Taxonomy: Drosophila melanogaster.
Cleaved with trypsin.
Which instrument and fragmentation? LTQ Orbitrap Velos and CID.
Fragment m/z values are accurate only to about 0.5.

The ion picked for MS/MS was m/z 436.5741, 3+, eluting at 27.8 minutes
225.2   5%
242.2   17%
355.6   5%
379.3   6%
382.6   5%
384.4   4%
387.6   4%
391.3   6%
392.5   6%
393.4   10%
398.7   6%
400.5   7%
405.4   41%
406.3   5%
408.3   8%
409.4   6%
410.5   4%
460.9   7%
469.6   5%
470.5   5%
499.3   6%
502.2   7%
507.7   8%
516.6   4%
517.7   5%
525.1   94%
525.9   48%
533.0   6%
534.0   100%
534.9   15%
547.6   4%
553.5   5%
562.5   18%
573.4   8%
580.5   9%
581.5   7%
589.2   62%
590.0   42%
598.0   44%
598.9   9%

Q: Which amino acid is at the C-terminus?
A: K, lysine.

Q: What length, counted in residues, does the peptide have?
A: Length: 11 residues.

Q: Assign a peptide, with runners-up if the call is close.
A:
1) IQQEVHANLQK	high, 99%

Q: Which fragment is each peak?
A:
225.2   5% none
242.2   17% b2
355.6   5% none
379.3   6% none
382.6   5% none
384.4   4% none
387.6   4% none
391.3   6% none
392.5   6% none
393.4   10% none
398.7   6% none
400.5   7% none
405.4   41% y7²⁺
406.3   5% none
408.3   8% none
409.4   6% none
410.5   4% none
460.9   7% none
469.6   5% none
470.5   5% none
499.3   6% b4
502.2   7% y4
507.7   8% none
516.6   4% none
517.7   5% none
525.1   94% none
525.9   48% none
533.0   6% none
534.0   100% y9²⁺
534.9   15% none
547.6   4% none
553.5   5% none
562.5   18% none
573.4   8% y5
580.5   9% none
581.5   7% none
589.2   62% none
590.0   42% none
598.0   44% y10²⁺
598.9   9% none

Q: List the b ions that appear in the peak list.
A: b2 and b4.

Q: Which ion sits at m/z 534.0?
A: What appears at m/z 534.0 is y9²⁺, namely the last 9 residues (QEVHANLQK), charge 2+.

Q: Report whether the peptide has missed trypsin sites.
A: Zero missed sites.

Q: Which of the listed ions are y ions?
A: y4, y5, y7, y9 and y10.